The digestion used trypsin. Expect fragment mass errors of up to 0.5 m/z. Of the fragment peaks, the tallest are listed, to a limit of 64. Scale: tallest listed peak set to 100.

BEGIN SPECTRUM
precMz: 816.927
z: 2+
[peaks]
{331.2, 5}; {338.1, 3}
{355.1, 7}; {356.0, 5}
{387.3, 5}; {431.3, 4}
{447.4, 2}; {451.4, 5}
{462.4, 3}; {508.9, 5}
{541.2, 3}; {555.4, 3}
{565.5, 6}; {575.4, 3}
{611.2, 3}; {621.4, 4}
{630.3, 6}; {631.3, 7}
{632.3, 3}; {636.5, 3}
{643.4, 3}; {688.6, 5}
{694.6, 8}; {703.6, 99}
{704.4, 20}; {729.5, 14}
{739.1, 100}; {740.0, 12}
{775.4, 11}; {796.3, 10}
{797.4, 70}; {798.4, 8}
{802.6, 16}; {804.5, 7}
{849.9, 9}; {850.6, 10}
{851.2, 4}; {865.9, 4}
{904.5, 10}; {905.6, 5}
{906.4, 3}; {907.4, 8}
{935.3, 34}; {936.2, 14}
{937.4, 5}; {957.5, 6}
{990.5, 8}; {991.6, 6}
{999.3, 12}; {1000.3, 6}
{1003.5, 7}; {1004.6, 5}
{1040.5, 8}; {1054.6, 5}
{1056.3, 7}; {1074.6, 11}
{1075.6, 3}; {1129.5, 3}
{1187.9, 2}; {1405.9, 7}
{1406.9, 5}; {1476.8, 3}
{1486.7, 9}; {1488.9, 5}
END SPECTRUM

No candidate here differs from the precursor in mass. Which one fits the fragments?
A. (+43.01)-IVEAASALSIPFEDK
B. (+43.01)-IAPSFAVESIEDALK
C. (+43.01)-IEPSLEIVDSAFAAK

(+43.01)-IAPSFAVESIEDALK, option B. Series b and y, matched ions: 4 for A, 16 for B and 4 for C.

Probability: 90%
Peak assignments: [(331.2, "y3"), (575.4, "y5"), (775.4, "y7"), (904.5, "y8"), (1003.5, "y9"), (1074.6, "y10"), (703.6, "y13²⁺"), (1476.8, "y14"), (739.1, "y14²⁺"), (630.3, "b6"), (729.5, "b7"), (1486.7, "b14"), (694.6, "y13-H2O²⁺"), (541.2, "b5-H2O"), (905.6, "y8 iso1"), (1004.6, "y9 iso1"), (1075.6, "y10 iso1")]